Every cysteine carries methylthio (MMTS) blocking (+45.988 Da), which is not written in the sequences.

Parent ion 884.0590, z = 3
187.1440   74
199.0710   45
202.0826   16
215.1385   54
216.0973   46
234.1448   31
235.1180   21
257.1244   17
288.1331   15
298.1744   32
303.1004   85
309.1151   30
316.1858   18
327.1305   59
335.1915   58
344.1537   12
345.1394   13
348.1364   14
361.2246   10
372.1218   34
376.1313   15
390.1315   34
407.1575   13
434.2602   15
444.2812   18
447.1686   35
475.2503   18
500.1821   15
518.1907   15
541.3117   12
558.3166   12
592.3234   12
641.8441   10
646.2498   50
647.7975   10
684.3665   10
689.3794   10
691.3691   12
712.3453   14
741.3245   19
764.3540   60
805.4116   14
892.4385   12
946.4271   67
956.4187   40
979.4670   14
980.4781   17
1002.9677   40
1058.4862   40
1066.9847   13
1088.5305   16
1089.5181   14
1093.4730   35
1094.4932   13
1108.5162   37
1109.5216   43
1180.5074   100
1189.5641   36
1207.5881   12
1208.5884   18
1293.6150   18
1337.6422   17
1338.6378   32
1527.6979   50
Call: (ac)-MESQQLSNYPHISHGSACASVTSK (99%)
Modified residues: acetylation on the N-terminus; Elemental formula: C109H172N32O39S3; Bond coverage: 14 of 23; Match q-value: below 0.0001; Observed mass: 2649.155 Da
Interpreted peaks:
- y_12, 1180.5074
- b_2, 303.1004
- y_18 2+, 946.4271
- y_15 2+, 764.3540
- int(ESQ-H2O), 327.1305
- y_3, 335.1915
- b_5, 646.2498
- y_15, 1527.6979
- int(SQ), 216.0973
- y_19 2+, 1002.9677
- y_10, 956.4187
- y_20-NH3 2+, 1058.4862
- y_11, 1093.4730
- b_3-H2O, 372.1218
- b_3, 390.1315
- y_2, 234.1448
- int(PH), 235.1180
- y_7, 741.3245
- int(QQ), 257.1244
- int(SN), 202.0826
- b_4, 518.1907
- b_4-H2O, 500.1821
- y_4, 434.2602
- y_20 2+, 1066.9847
- int(ESQ), 345.1394
- y_6, 592.3234
- int(SQQ), 344.1537

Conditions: Derived from Saccharomyces cerevisiae. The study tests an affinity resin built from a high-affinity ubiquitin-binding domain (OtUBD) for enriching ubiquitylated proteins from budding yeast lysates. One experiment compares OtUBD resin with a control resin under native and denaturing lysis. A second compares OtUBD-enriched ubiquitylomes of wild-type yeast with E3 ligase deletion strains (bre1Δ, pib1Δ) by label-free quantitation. Proteins were subjected to digestion with trypsin. Mass spectrometer used: Q Exactive.